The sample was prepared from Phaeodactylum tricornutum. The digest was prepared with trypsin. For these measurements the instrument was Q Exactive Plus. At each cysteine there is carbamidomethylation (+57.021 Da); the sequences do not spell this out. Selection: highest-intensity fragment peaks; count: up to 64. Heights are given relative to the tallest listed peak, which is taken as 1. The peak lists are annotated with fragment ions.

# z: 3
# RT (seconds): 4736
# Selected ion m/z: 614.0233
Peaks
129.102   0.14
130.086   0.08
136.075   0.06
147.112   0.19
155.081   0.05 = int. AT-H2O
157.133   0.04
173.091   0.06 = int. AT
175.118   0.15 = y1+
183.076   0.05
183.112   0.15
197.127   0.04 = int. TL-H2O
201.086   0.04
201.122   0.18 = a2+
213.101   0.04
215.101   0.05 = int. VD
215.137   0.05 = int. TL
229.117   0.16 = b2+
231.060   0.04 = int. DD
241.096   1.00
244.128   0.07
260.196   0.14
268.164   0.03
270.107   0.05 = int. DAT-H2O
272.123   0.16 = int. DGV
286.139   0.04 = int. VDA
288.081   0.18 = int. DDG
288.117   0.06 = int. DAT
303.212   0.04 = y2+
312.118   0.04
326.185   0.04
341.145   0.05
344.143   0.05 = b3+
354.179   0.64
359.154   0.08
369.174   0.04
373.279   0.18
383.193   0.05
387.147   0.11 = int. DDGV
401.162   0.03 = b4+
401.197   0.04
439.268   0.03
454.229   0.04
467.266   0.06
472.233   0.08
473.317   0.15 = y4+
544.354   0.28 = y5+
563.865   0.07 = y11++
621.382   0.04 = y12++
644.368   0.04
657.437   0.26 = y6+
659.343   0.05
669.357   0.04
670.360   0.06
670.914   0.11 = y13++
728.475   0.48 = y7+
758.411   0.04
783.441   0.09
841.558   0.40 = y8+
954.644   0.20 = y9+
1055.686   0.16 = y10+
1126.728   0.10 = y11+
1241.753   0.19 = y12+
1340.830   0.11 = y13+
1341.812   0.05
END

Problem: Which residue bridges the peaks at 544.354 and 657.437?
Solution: The observed gap, 113.083, agrees with the residue mass of leucine or isoleucine (L/I), 113.084.

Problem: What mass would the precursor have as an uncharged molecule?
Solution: The calculation (m/z − 1.00728) × 3 returns 1839.048 Da.

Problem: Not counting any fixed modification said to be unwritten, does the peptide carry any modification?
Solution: Nope.

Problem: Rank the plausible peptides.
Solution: LDDGVVDATLLAIAGLKR - near certain